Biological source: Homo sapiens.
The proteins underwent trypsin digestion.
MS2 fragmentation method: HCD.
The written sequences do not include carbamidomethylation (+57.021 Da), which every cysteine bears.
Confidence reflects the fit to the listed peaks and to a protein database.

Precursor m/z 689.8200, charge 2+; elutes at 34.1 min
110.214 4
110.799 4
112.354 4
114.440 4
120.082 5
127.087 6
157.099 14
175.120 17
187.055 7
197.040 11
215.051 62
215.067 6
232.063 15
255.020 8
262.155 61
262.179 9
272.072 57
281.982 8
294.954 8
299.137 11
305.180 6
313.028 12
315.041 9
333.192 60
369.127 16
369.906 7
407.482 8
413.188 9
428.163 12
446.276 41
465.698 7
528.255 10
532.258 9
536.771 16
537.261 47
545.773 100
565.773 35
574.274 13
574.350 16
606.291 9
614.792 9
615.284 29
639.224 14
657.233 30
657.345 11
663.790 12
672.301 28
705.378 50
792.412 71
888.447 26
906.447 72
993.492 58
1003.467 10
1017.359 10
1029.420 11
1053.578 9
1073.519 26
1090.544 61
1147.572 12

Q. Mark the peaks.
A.
  175.120 y1 +R
  262.155 y2 +S
  333.192 y3 +A
  446.276 y4 +L
  705.378 y6 +MQ
  792.412 y7 +S
  906.447 y8 +N
  993.492 y9 +S
  1090.544 y10 +P
  545.773 y10++
  1147.572 y11 +G
  888.447 y8-H2O
  1073.519 y10-NH3
  536.771 y10-H2O++
  537.261 y10-NH3++
  565.773 y11-NH3++
  657.233 b7-NH3
  1029.420 b10-NH3
  299.137 int. PSN

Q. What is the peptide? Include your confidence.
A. CAGPSNSMQLASR
Estimated confidence: firm

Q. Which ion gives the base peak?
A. The peak at m/z 545.773 is y10++: the last 10 residues (PSNSMQLASR), charge 2+.

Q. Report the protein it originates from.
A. SNF-related serine/threonine-protein kinase (SNRK, Q9NRH2), residues 626 to 638.

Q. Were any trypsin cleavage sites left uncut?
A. No.

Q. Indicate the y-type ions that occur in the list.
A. y1, y2, y3, y4, y6, y7, y8, y9, y10 and y11.